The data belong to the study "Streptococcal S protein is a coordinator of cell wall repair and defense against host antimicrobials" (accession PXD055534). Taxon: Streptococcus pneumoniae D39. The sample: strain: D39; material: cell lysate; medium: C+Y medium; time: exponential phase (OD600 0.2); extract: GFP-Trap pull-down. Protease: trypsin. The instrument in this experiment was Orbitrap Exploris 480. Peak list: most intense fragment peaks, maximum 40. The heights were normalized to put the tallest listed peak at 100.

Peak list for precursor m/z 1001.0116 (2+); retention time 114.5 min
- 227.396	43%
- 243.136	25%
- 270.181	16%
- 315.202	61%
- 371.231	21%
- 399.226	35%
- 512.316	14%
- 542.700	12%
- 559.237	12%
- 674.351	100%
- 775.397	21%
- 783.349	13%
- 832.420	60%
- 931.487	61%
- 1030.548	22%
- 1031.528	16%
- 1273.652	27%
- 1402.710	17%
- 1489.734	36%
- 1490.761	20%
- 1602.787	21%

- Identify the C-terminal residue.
  K, lysine.

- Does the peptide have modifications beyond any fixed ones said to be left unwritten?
  No, none.

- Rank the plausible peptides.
  GVLELSEDQVVGTPFDPAK 0.99

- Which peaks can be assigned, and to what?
  243.136 is internal LE | 270.181 is b3+ | 315.202 is y3+ | 371.231 is a4+ | 399.226 is b4+ | 512.316 is b5+ | 674.351 is y6+ | 775.397 is y7+ | 832.420 is y8+ | 931.487 is y9+ | 1030.548 is y10+ | 1273.652 is y12+ | 1402.710 is y13+ | 1489.734 is y14+ | 1602.787 is y15+